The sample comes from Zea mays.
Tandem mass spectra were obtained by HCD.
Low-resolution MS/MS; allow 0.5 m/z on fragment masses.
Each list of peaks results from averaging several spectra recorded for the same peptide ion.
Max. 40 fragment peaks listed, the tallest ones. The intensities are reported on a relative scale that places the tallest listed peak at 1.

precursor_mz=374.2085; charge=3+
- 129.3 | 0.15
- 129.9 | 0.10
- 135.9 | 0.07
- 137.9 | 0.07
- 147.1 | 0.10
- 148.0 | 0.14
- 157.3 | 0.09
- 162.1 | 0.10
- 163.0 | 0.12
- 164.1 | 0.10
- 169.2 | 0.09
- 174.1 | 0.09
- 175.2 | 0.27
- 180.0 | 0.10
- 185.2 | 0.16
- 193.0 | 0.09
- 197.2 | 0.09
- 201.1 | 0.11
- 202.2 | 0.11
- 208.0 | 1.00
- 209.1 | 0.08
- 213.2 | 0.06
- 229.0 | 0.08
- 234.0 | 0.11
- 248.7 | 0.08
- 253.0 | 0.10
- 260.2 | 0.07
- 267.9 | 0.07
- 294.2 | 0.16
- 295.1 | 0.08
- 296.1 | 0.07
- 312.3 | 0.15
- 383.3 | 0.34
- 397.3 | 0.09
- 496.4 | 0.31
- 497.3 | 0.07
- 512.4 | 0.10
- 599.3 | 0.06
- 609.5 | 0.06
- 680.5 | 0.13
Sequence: DPVEAIIAHR
Estimated probability: 0.99
PTMs: none
Formula: C49H81N15O15
Backbone bonds with an ion: 6 of 9
Residues the ladder does not order: D1-P2, V3-E4, A8-H9
Ions assigned:
- 129.3 | 0.15 unknown
- 129.9 | 0.10 unknown
- 135.9 | 0.07 unknown
- 137.9 | 0.07 unknown
- 147.1 | 0.10 unknown
- 148.0 | 0.14 unknown
- 157.3 | 0.09 unknown
- 162.1 | 0.10 unknown
- 163.0 | 0.12 unknown
- 164.1 | 0.10 unknown
- 169.2 | 0.09 unknown
- 174.1 | 0.09 unknown
- 175.2 | 0.27 y1
- 180.0 | 0.10 unknown
- 185.2 | 0.16 a2
- 193.0 | 0.09 unknown
- 197.2 | 0.09 unknown
- 201.1 | 0.11 unknown
- 202.2 | 0.11 unknown
- 208.0 | 1.00 unknown
- 209.1 | 0.08 unknown
- 213.2 | 0.06 b2
- 229.0 | 0.08 unknown
- 234.0 | 0.11 unknown
- 248.7 | 0.08 y4++
- 253.0 | 0.10 unknown
- 260.2 | 0.07 unknown
- 267.9 | 0.07 unknown
- 294.2 | 0.16 b3-H2O or y2-H2O
- 295.1 | 0.08 unknown
- 296.1 | 0.07 unknown
- 312.3 | 0.15 y2 or b3
- 383.3 | 0.34 y3
- 397.3 | 0.09 unknown
- 496.4 | 0.31 y4
- 497.3 | 0.07 y4 M+1
- 512.4 | 0.10 b5
- 599.3 | 0.06 unknown
- 609.5 | 0.06 y5
- 680.5 | 0.13 y6